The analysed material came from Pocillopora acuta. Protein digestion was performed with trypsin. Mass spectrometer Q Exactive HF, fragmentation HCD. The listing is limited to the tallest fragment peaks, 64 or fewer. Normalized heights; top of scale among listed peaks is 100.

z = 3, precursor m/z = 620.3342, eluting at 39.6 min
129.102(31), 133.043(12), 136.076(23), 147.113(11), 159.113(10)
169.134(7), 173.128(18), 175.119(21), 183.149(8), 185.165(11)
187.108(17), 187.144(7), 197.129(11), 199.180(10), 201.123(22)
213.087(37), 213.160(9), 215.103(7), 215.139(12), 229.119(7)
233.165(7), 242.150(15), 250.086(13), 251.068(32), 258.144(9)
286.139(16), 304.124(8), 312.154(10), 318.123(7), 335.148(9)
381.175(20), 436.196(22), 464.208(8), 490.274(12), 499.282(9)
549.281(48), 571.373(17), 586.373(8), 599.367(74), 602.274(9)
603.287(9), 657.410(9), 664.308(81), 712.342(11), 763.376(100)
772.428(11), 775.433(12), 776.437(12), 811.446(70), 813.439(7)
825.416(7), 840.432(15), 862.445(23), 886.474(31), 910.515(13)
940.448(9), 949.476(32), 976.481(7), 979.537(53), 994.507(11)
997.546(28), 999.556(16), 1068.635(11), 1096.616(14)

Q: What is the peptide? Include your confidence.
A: FRVPVPDVSVVDLTC[Carbamidomethyl]R (confidence 99%)

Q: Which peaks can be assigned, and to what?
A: 175.119 y1, 335.148 y2, 436.196 y3, 549.281 y4, 664.308 y5, 763.376 y6, 862.445 y7, 949.476 y8, 599.367 b5, 811.446 b7, 910.515 b8, 997.546 b9, 499.282 b9++, 1096.616 b10, 318.123 y2-NH3, 979.537 b9-H2O, 490.274 b9-H2O++, 571.373 a5, 159.113 VS-CO internal, 169.134 VP-CO internal, 187.108 VS internal, 187.144 LT-CO internal, 197.129 VP internal, 201.123 DL-CO internal, 213.087 PD internal, 215.103 DV internal, 215.139 LT internal, 229.119 DL internal, 312.154 VPD internal, 133.043 immonium C(cam)

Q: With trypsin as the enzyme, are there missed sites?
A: 1 missed: after R2.